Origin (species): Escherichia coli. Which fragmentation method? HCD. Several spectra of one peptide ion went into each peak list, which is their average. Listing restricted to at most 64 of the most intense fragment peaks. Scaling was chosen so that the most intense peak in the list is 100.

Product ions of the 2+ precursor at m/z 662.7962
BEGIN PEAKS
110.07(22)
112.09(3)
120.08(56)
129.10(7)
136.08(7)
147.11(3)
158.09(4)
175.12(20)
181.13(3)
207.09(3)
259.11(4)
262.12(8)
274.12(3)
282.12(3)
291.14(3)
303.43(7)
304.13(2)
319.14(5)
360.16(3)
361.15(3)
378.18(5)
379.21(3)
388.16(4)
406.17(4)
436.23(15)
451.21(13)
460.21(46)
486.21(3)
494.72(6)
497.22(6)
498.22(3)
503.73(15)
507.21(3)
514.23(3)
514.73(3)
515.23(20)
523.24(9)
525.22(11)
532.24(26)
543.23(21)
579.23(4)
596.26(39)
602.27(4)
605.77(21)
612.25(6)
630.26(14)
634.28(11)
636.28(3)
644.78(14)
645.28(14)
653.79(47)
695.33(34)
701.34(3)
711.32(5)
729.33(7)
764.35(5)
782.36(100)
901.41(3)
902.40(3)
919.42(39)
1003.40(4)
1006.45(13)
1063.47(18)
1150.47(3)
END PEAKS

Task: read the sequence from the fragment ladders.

Given a precursor m/z of 662.7962 and a charge of 2+, the neutral mass equals 1323.578 Da.

The y ions, taken from the C-terminus, build up from water plus a proton (19.018):
y1 175.12: +156.10 = R
y3 379.21: +204.09 = a gap (could be F + G, in either order)
y4 436.23: +57.02 = G
y(n) 596.26: +160.03 = a gap (could be C + G, in either order)
y(n) 695.33: +99.07 = V
y(n) 782.36: +87.03 = S
y(n) 919.42: +137.06 = H
y(n) 1006.45: +87.03 = S
y(n) 1063.47: +57.02 = G
Delta mass, final y ion to intact peptide (MH+): 261.12 = a gap (could be F + N, in either order)

b series, N-terminal residue first, counted from a proton (1.007):
b(n) 262.12: +261.11 = a gap (could be F + N, in either order)
b(n) 319.14: +57.02 = G
b(n) 406.17: +87.03 = S
b(n) 543.23: +137.06 = H
b(n) 630.26: +87.03 = S
b(n) 729.33: +99.07 = V
b(n) 1003.40: +274.07 = an open gap
b(n) 1150.47: +147.07 = F
What is left from the last b ion to MH+ less water: 156.10 = R

b 1003.40 plus y 379.21 differs from the neutral mass plus two protons by 57.02 = G

From these steps alone: [gap 261.11]GSHSV[gap 160.03]GGFR.

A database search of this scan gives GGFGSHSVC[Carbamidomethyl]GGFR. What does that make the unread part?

Gap 261.11 -> GGF (261.111)
Gap 160.03 -> C[Carbamidomethyl] (160.031)
The whole peptide comes to 1323.578 Da, against 1323.578 measured.

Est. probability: 99%
Assigned peaks: {"y(1)": 175.12, "y(3)": 379.21, "y(4)": 436.23, "y(5)": 596.26, "y(6)": 695.33, "y(7)": 782.36, "y(8)": 919.42, "y(8)++": 460.21, "y(9)": 1006.45, "y(9)++": 503.73, "y(10)": 1063.47, "y(10)++": 532.24, "y(11)++": 605.77, "y(12)++": 634.28, "b(3)": 262.12, "b(4)": 319.14, "b(5)": 406.17, "b(6)": 543.23, "b(7)": 630.26, "b(8)": 729.33, "b(11)": 1003.40, "b(12)": 1150.47, "y(1)-NH3": 158.09, "y(5)-NH3": 579.23, "y(7)-H2O": 764.35, "y(8)-H2O": 901.41, "y(8)-NH3": 902.40, "y(8)-H2O++": 451.21, "y(9)-H2O++": 494.72, "y(10)-H2O++": 523.24, "b(5)-H2O": 388.16, "b(6)-H2O": 525.22, "b(7)-H2O": 612.25, "b(8)-H2O": 711.32, "a(4)": 291.14, "a(5)": 378.18, "a(6)": 515.23, "a(7)": 602.27, "a(8)": 701.34, "precursor-H2O++": 653.79, "internal GSH": 282.12, "immonium H": 110.07, "immonium R-NH3": 112.09, "immonium F": 120.08}